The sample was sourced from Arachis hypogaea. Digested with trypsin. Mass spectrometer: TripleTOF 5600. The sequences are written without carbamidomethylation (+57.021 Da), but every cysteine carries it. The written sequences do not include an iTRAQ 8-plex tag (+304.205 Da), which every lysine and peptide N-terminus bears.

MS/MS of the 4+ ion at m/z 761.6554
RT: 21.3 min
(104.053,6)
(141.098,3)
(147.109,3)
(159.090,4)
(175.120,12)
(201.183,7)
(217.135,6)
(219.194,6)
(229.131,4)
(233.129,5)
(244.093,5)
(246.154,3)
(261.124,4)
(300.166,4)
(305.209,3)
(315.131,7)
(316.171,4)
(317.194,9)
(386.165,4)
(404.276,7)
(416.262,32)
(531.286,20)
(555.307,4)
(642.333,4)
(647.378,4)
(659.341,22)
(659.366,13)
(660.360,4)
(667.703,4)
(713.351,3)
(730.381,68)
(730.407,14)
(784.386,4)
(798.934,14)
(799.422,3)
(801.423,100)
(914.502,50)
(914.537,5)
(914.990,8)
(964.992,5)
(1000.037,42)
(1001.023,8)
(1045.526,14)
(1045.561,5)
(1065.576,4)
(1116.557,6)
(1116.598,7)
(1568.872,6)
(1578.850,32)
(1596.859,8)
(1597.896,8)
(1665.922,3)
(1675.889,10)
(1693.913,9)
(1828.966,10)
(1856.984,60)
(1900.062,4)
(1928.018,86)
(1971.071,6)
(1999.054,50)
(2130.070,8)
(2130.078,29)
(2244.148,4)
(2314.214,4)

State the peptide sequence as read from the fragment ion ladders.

The neutral mass is 3042.592 Da for the 4+ precursor at m/z 761.6554.

y series (read from the C-terminus; start 19.018, water plus a proton):
y1 175.120: +156.102 = R
y2 246.154: +71.034 = A
y3 317.194: +71.040 = A
y4 416.262: +99.068 = V
y5 531.286: +115.024 = D
y6 659.341: +128.055 = Q
y7 730.381: +71.040 = A
y8 801.423: +71.042 = A
y9 914.502: +113.079 = L/I
y10 1045.561: +131.059 = M
y11 1116.598: +71.037 = A
The gap from the last y ion to the whole peptide (MH+) is 1927.00, which corresponds to a gap (residues unknown)

We read the b series from the N-terminus, starting from a proton (1.007):
b1 404.276: +403.269 = V with the terminal +304.21
b ion 1596.859: +1192.583 = a gap (residues unknown)
b ion 1693.913: +97.054 = P
b ion 1856.984: +163.071 = Y
b ion 1928.018: +71.034 = A
b ion 1999.054: +71.036 = A
b ion 2130.078: +131.024 = M
b ion 2314.214: +184.136 = a gap, perhaps A + L/I

The steps fix V[1192.583]PYAAMLAAQDVAAR, where a mass stands for residues that they leave open. Leu and Ile weigh the same, so both are written L.

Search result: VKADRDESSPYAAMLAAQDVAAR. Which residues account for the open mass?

K(itraq8)ADRDESS accounts for the 1192.583 gap (calc. 1192.599).
The peptide's calculated mass is 3042.602 Da.

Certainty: 99%
Fragment ions: 104.053 -> immonium M | 175.120 -> y1 | 229.131 -> y2-17 | 233.129 -> internal-PY-28 | 244.093 -> internal-QD | 246.154 -> y2 | 261.124 -> internal-PY | 300.166 -> y3-17 | 305.209 -> intact tag | 315.131 -> internal-AQD | 317.194 -> y3 | 386.165 -> internal-AAQD | 404.276 -> b1 | 416.262 -> y4 | 531.286 -> y5 | 647.378 -> b6^2+ | 659.341 -> y6 | 713.351 -> y7-17 | 730.381 -> y7 | 784.386 -> y8-17 | 798.934 -> b9^2+ | 801.423 -> y8 | 914.502 -> y9 | 1000.037 -> b13^2+ | 1045.561 -> y10 | 1065.576 -> b14^2+ | 1116.598 -> y11 | 1568.872 -> a9 | 1578.850 -> b9-18 | 1596.859 -> b9 | 1665.922 -> a10 | 1675.889 -> b10-18 | 1693.913 -> b10 | 1856.984 -> b11 | 1928.018 -> b12 | 1971.071 -> a13 | 1999.054 -> b13 | 2130.078 -> b14 | 2314.214 -> b16